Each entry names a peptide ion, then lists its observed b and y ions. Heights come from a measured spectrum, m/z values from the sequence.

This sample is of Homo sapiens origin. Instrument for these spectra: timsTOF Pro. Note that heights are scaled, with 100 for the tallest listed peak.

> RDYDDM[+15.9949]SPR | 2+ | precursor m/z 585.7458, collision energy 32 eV
<pre>
272.135[16] b2
272.172[21] y2
359.204[17] y3
435.199[24] b3
506.239[29] y4
550.226[21] b4
621.266[25] y5
665.253[100] b5
736.293[11] y6
812.288[6] b6
899.320[8] b7
899.356[8] y7
996.373[2] b8
1014.383[8] y8
</pre>

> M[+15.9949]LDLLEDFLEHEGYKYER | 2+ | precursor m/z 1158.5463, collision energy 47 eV
<pre>
261.127[57] b2
304.162[64] y2
376.154[52] b3
467.225[40] y3
489.238[74] b4
595.320[100] y4
602.322[49] b5
731.364[39] b6
815.405[12] y6
846.391[27] b7
944.447[29] y7
993.460[39] b8
1081.506[56] y8
1106.544[15] b9
1210.549[25] y9
1323.633[25] y10
1585.728[11] y12
</pre>

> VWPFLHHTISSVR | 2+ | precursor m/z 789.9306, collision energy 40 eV
<pre>
286.155[62] b2
561.336[100] y5
662.383[89] y6
780.419[82] b6
799.442[64] y7
936.501[51] y8
1049.585[49] y9
1196.653[59] y10
1293.706[78] y11
</pre>

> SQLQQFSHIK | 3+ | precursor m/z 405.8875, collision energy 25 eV
<pre>
216.098[74] b2
260.197[86] y2
329.182[62] b3
397.256[58] y3
484.288[100] y4
535.275[75] b9^2+
631.356[98] y5
759.415[31] y6
</pre>

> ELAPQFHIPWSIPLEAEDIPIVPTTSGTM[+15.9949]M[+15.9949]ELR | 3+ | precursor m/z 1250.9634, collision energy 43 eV
<pre>
628.286[56] y11^2+
782.889[88] y14^2+
869.386[51] y7
896.945[27] y16^2+
915.483[96] b16^2+
961.466[54] y17^2+
1037.518[38] b18^2+
1094.060[90] b19^2+
1166.574[65] y21^2+
1199.128[100] b21^2+
1219.626[70] b10
1223.116[12] y22^2+
1248.662[43] b22^2+
1255.566[58] y11
1297.189[81] b23^2+
1419.742[32] b12
1564.771[40] y14
</pre>

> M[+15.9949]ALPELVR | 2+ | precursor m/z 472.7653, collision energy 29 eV
<pre>
219.080[17] b2
274.187[23] y2
332.164[45] b3
387.271[79] y3
516.314[27] y4
613.367[100] y5
726.451[31] y6
797.488[32] y7
</pre>

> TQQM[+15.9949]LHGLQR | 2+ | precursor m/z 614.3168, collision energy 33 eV
<pre>
230.114[77] b2
303.178[32] y2
358.172[36] b3
416.262[54] y3
473.283[58] y4
505.208[25] b4
610.342[100] y5
618.292[37] b5
723.426[20] y6
755.350[39] b6
812.372[14] b7
870.461[30] y7
925.456[7] b8
998.520[42] y8
</pre>

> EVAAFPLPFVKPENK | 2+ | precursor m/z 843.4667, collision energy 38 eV
<pre>
300.155[97] b3
371.193[76] b4
487.251[61] y4
518.261[100] b5
615.346[18] y5
714.414[54] y6
728.398[42] b7
825.451[26] b8
958.536[60] y8
1168.672[61] y10
1199.682[22] b11
</pre>